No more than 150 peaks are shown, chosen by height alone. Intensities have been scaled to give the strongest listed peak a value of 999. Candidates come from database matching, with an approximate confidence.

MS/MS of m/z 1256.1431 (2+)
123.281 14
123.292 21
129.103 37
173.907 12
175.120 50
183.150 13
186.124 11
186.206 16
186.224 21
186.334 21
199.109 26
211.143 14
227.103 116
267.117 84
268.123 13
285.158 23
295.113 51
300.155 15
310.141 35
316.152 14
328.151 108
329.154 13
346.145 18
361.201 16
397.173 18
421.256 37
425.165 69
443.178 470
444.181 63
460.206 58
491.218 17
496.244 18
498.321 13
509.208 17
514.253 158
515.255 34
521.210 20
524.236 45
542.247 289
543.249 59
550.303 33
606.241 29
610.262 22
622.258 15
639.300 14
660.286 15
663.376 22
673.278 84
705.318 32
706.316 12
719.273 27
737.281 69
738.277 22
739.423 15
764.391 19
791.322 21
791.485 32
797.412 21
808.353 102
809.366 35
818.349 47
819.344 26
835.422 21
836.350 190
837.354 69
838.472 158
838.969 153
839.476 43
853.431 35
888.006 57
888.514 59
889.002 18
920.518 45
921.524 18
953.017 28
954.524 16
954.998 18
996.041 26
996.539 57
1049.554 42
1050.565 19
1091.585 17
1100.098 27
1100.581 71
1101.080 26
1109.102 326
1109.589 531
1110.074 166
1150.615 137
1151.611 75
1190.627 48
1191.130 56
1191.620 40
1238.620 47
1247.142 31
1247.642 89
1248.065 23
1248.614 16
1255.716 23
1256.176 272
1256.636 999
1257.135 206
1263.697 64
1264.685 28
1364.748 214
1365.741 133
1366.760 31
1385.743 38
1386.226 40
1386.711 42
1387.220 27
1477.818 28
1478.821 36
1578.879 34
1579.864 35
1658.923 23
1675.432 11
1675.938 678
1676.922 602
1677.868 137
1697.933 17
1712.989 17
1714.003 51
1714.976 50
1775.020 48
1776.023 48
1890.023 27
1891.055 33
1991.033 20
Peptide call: MYPETDVPTITITEEKLEFVR (50%) or MYPETDVPTITITEEKIEFVR (50%)
Observed mass: 2510.272 Da
What each peak is (first sequence): 175.120 -> y1, 199.109 -> internal PT, 227.103 -> internal PE, 267.117 -> a2, 268.123 -> a2 iso1, 295.113 -> b2, 310.141 -> internal PET-18, 316.152 -> internal TDV, 328.151 -> internal PET, 329.154 -> internal PET iso1, 421.256 -> y3, 443.178 -> internal PETD, 444.181 -> internal PETD iso1, 491.218 -> internal YPET, 521.210 -> b4, 542.247 -> internal PETDV, 543.249 -> internal PETDV iso1, 550.303 -> y4, 622.258 -> b5, 639.300 -> internal PETDVP, 663.376 -> y5, 719.273 -> b6-18, 737.281 -> b6, 739.423 -> y12^2, 791.485 -> y6, 808.353 -> a7, 818.349 -> b7-18, 836.350 -> b7, 837.354 -> b7 iso1, 838.472 -> y14^2, 838.969 -> y14^2 iso1, 839.476 -> y14^2 iso2, 888.006 -> y15^2, 888.514 -> y15^2 iso1, 920.518 -> y7, 921.524 -> y7 iso1, 996.041 -> y17^2, 996.539 -> y17^2 iso1, 1049.554 -> y8, 1050.565 -> y8 iso1, 1100.098 -> y19-18^2, 1100.581 -> y19-17^2, 1101.080 -> y19-17^2 iso1, 1109.102 -> y19^2, 1150.615 -> y9, 1151.611 -> y9 iso1, 1190.627 -> y20^2, 1191.130 -> y20^2 iso1, 1247.142 -> precursor-18^2, 1247.642 -> precursor-17^2, 1263.697 -> y10, 1364.748 -> y11, 1365.741 -> y11 iso1, 1477.818 -> y12, 1478.821 -> y12 iso1, 1578.879 -> y13, 1658.923 -> y14-17, 1675.938 -> y14, 1775.020 -> y15, 1776.023 -> y15 iso1, 1890.023 -> y16

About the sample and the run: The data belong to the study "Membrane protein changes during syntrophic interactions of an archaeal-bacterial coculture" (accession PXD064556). The study's record names Nitratidesulfovibrio vulgaris str. Hildenborough and Methanococcus maripaludis S2. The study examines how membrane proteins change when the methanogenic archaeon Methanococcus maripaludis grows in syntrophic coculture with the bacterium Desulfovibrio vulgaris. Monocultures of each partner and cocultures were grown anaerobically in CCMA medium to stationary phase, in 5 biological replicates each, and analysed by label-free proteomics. Recorded for this sample: treatment: monoculture; material: whole cells; medium: CCMA medium, anaerobic, 37 °C; time: stationary phase. Protease for the digest: trypsin. Which instrument and fragmentation? Orbitrap Exploris 480 and HCD.